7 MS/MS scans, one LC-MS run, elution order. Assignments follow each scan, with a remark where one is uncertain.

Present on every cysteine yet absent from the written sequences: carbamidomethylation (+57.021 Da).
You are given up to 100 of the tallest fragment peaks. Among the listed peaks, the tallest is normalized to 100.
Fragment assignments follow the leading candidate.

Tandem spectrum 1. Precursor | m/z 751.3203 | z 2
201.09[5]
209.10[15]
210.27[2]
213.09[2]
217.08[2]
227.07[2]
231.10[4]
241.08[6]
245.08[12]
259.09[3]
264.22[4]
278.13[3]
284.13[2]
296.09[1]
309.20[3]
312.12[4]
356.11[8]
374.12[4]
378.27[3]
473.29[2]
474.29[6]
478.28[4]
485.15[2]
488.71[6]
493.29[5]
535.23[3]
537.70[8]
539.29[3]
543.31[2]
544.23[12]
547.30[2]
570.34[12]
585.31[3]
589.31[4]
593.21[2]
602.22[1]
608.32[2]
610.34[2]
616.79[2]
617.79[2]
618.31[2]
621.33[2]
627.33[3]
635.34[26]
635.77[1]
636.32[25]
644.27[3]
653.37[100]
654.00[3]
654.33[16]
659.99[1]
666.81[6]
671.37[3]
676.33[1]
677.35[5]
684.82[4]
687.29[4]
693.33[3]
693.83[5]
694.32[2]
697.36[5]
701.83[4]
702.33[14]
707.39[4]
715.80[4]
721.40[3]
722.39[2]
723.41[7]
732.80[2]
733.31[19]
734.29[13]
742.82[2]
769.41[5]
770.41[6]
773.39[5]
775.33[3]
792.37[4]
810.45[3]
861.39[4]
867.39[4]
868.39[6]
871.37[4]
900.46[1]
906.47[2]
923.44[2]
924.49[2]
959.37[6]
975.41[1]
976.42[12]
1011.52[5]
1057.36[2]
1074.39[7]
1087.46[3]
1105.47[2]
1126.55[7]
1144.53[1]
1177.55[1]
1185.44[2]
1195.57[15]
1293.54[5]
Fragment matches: 539.29 y5; 610.34 y6 +A; 697.36 y7 +S; 810.45 y8 +L; 924.49 y9 +N; 1011.52 y10 +S; 1126.55 y11 +D; 1293.54 y12 +S[+79.9663]; 715.80 y13++ +H; 209.10 b2 +AH; 906.47 y9-H2O; 1195.57 y12-H3PO4; 666.81 y13-H3PO4++; 278.13 b3-H3PO4; 702.33 precursor-H3PO4++; 742.82 precursor-NH3++
Likeliest peptide: AHS[+79.9663]DSNLSASAAER[+6.0201], 99%
Formula: C49[13C]6H91N20O27P
Calculated monoisotopic mass: 1500.6301 Da
Protein's organism: Homo sapiens

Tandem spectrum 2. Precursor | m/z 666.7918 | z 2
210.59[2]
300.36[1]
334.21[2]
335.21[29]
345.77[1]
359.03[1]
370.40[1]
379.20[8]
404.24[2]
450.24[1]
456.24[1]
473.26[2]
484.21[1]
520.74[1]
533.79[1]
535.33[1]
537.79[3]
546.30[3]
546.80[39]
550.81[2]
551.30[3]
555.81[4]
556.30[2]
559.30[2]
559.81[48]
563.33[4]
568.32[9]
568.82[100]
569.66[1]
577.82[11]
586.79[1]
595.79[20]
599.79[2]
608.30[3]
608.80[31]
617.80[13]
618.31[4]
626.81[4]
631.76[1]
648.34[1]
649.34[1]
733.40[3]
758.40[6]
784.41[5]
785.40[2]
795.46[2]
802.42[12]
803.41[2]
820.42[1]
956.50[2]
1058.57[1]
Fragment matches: 335.21 y3 +PGR[+6.0201]; 379.20 b3 +R[+6.0201]TD; 450.24 b4 +A; 563.33 b5 +L; 404.24 y4-H3PO4; 484.21 y4-H2O; 546.30 b5-NH3; 733.40 b7-H3PO4; 535.33 a5; 617.80 precursor-H3PO4++
Likeliest peptide: R[+6.0201]TDALTS[+79.9663]S[+79.9663]PGR[+6.0201], 30%; else R[+6.0201]TDALT[+79.9663]SS[+79.9663]PGR[+6.0201], 15%

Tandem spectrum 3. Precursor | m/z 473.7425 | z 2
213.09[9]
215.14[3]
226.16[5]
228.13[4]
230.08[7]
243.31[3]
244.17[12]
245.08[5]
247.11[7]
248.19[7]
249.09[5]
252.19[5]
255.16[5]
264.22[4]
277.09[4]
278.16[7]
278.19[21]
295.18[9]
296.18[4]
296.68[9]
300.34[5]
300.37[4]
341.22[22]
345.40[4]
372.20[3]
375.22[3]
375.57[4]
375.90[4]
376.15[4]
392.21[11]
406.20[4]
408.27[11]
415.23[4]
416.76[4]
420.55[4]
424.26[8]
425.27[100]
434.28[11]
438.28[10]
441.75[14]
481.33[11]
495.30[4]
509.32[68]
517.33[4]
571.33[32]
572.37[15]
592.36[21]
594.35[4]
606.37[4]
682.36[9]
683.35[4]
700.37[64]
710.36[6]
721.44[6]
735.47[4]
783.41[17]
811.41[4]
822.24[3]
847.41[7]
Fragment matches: 295.18 y2 +NR[+6.0201]; 408.27 y3 +I; 571.33 y4 +Y; 700.37 y5 +E; 847.41 y6 +M[+15.9949]; 247.11 b2 +VM[+15.9949]; 376.15 b3 +E; 278.16 y2-NH3; 682.36 y5-H2O; 683.35 y5-NH3; 783.41 y6-CH4SO; 441.75 precursor-CH4SO++; 406.20 int. EYI
Likeliest peptide: VM[+15.9949]EYINR[+6.0201], 99%
Formula: C34[13C]6H65N11O13S
Calculated monoisotopic mass: 945.4685 Da
Protein's organism: Homo sapiens

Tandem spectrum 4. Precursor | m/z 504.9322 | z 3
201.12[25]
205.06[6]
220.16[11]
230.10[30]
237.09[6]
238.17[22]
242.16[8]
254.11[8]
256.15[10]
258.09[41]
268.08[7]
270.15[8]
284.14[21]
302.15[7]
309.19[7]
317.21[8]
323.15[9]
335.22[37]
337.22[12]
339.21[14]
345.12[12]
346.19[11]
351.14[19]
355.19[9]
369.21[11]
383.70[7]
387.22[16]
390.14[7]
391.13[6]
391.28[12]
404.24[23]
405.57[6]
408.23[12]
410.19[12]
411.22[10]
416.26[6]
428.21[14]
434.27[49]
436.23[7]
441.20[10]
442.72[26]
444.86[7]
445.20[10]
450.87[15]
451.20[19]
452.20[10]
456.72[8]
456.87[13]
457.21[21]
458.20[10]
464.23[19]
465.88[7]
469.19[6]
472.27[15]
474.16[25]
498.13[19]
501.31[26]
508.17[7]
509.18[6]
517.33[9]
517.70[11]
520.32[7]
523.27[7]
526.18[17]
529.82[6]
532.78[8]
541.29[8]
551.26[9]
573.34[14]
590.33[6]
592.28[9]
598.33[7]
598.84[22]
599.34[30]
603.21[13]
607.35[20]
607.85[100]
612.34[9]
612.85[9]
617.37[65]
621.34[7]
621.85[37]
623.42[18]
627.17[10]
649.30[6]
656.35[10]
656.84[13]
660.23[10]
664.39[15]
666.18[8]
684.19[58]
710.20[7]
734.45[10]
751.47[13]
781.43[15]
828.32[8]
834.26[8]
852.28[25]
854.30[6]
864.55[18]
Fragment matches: 337.22 y2 +WK[+4.0251]; 434.27 y3 +P; 623.42 y5 +GK[+4.0251]; 751.47 y6 +Q; 864.55 y7 +L; 501.31 y8++ +H; 529.82 y9++ +G; 573.34 y10++ +S; 656.84 y11++ +S[+79.9663]; 201.12 b2 +SL; 416.26 y3-H2O; 734.45 y6-NH3; 607.85 y11-H3PO4++; 664.39 y12-H3PO4++; 270.15 b3-H3PO4; 551.26 b6-H3PO4; 472.27 precursor-H3PO4+++; 436.23 int. GHLQ
Likeliest peptide: SLS[+79.9663]SGHLQGK[+4.0251]PWK[+4.0251], 95%; else SLSS[+79.9663]GHLQGK[+4.0251]PWK[+4.0251], 5%
Formula: C64H94[2H]8N19O21P
Calculated monoisotopic mass: 1511.7737 Da
Protein's organism: Homo sapiens

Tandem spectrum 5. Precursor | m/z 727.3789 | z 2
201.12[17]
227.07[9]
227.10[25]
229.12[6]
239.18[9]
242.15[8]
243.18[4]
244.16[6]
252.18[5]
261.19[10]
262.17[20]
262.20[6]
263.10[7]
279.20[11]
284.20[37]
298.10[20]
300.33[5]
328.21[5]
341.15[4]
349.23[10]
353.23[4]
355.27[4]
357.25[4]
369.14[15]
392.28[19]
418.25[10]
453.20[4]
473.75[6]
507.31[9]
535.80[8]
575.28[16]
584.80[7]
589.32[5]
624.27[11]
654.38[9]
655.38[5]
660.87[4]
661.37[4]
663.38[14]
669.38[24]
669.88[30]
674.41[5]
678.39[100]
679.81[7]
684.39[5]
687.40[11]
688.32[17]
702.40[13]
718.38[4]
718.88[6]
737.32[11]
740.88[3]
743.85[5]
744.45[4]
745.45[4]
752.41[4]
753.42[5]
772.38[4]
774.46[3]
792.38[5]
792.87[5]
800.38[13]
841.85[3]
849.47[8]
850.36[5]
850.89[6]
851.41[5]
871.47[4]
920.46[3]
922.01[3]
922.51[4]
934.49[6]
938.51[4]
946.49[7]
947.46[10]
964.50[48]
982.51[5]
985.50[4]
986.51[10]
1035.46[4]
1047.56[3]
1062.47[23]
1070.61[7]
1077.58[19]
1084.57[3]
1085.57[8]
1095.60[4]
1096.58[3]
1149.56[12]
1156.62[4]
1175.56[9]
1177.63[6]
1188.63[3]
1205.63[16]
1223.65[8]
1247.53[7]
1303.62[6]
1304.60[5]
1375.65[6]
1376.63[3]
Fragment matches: 279.20 y2 +QK[+4.0251]; 392.28 y3 +L; 507.31 y4 +D; 654.38 y5 +F; 262.20 b2 +R[+6.0201]V; 349.23 b3 +S; 800.38 b7; 1062.47 b9 +FD; 1175.56 b10 +L; 1303.62 b11 +Q; 261.19 y2-H2O; 262.17 y2-NH3; 418.25 b4-H3PO4; 589.32 b6-H3PO4; 702.40 b7-H3PO4; 849.47 b8-H3PO4; 964.50 b9-H3PO4; 1077.58 b10-H3PO4; 1205.63 b11-H3PO4; 772.38 a7; 678.39 precursor-H3PO4++; 718.38 precursor-H2O++; 718.88 precursor-H2O++ isotope
Likeliest peptide: R[+6.0201]VSS[+79.9663]NGIFDLQK[+4.0251], 95%
Formula: C53[13C]6H95[2H]4N18O22P
Calculated monoisotopic mass: 1452.7371 Da
Protein's organism: Homo sapiens

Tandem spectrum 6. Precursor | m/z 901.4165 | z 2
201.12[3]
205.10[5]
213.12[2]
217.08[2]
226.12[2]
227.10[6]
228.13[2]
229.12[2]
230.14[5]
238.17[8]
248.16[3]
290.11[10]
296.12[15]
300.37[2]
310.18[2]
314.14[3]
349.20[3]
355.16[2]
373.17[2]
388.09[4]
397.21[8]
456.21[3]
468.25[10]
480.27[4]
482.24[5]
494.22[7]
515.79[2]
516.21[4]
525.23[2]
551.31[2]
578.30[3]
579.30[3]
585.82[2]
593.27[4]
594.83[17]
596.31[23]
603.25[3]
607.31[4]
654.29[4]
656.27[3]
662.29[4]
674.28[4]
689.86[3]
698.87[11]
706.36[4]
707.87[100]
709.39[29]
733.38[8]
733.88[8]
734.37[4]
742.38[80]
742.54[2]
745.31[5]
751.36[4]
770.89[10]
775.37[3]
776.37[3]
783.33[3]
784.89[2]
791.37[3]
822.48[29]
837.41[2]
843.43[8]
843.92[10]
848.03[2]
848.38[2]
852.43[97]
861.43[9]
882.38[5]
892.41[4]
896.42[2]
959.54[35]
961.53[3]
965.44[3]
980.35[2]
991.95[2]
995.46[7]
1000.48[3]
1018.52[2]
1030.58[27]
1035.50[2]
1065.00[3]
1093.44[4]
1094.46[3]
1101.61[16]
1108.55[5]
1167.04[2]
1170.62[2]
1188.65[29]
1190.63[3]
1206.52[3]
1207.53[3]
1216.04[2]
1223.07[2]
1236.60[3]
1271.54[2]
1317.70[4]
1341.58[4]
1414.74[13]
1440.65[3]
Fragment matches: 310.18 y2 +ER[+6.0201]; 397.21 y3 +S; 468.25 y4 +A; 596.31 y5 +Q; 709.39 y6 +I; 822.48 y7 +L; 959.54 y8 +H; 480.27 y8++; 1030.58 y9 +A; 515.79 y9++; 1101.61 y10 +A; 551.31 y10++; 1188.65 y11 +S; 594.83 y11++; 1317.70 y12 +E; 1414.74 y13 +P; 707.87 y13++; 791.37 y14++ +S[+79.9663]; 388.09 b3 +YGS[+79.9663]; 980.35 b9; 1093.44 b10 +L; 1206.52 b11 +I; 578.30 y5-H2O; 1170.62 y11-H2O; 585.82 y11-H2O++; 698.87 y13-H2O++; 742.38 y14-H3PO4++; 770.89 y15-H3PO4++; 290.11 b3-H3PO4; 516.21 b5-H3PO4; 603.25 b6-H3PO4; 674.28 b7-H3PO4; 745.31 b8-H3PO4; 882.38 b9-H3PO4; 995.46 b10-H3PO4; 1108.55 b11-H3PO4; 1236.60 b12-H3PO4; 852.43 precursor-H3PO4++; 892.41 precursor-H2O++; 217.08 int. ES; 227.10 int. PE; 296.12 int. PES-H2O; 314.14 int. PES; 456.21 int. PESAA; 593.27 int. PESAAH; 1207.53 b11 isotope
Likeliest peptide: YGS[+79.9663]PESAAHLIQASER[+6.0201], 99%
Formula: C67[13C]6H115N22O29P
Calculated monoisotopic mass: 1800.8139 Da
Protein's organism: Homo sapiens

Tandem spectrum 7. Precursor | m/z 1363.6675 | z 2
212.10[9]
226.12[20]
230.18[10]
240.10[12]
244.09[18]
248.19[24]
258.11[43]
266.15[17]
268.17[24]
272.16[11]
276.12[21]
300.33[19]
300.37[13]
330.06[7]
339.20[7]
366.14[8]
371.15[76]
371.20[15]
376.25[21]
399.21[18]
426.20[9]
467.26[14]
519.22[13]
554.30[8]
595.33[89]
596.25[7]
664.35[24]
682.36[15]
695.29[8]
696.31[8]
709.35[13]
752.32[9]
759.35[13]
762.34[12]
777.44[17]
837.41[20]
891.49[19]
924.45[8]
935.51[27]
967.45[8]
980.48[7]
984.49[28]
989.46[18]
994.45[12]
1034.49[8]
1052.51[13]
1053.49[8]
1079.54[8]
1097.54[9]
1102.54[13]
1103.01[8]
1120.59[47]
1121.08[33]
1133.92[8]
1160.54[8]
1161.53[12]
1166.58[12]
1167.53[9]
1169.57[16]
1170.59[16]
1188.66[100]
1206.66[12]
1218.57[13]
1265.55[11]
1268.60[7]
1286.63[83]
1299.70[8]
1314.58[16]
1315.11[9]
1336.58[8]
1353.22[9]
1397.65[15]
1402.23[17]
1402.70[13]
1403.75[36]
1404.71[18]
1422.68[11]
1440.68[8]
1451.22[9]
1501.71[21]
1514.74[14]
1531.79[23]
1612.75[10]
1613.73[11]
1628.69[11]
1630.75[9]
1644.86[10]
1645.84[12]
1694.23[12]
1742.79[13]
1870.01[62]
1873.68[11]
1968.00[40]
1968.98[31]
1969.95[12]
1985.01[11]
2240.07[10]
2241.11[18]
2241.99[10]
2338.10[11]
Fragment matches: 268.17 y2 +SR[+6.0201]; 399.21 y3 +M; 595.33 y5 +PV; 762.34 y6 +S[+79.9663]; 989.46 y8 +NL; 1102.54 y9 +L; 1286.63 y11 +PS; 1501.71 y13 +SQ; 1968.00 y17; 984.49 y17++; 2338.10 y21; 1169.57 y21++; 276.12 b3 +SST; 759.35 b8; 1097.54 b11 +PQL; 1440.68 b14 +QSQ; 664.35 y6-H3PO4; 777.44 y7-H3PO4; 891.49 y8-H3PO4; 1188.66 y11-H3PO4; 1268.60 y11-H2O; 1397.65 y12-NH3; 1403.75 y13-H3PO4; 1531.79 y14-H3PO4; 1612.75 y14-NH3; 1870.01 y17-H3PO4; 935.51 y17-H3PO4++; 1985.01 y18-H3PO4; 258.11 b3-H2O; 371.20 b4-H2O; 1079.54 b11-H2O; 1422.68 b14-H2O; 226.12 int. PQ; 339.20 int. PQL; 467.26 int. PQLQ; 554.30 int. PQLQS; 682.36 int. PQLQSQ
Likeliest peptide: SSTLPSADPQLQSQPSLNLS[+79.9663]PVMSR[+6.0201], 99%
Formula: C105[13C]6H187N32O43PS
Calculated monoisotopic mass: 2725.3089 Da
Protein's organism: Homo sapiens

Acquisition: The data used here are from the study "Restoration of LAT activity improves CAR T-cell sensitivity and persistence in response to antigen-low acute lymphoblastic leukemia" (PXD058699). Sample origin: Homo sapiens. Experimental condition: strain: Jurkat (CD22BBz CAR clone) co-incubated with NALM6; material: cells; time: 15 min co-incubation; extract: phosphopeptides (TiO2 and Fe-NTA enrichment); fraction: high pH fraction 6. Proteins were proteolysed with trypsin. Mass spectrometer: Q Exactive HF-X. Fragmentation method: HCD.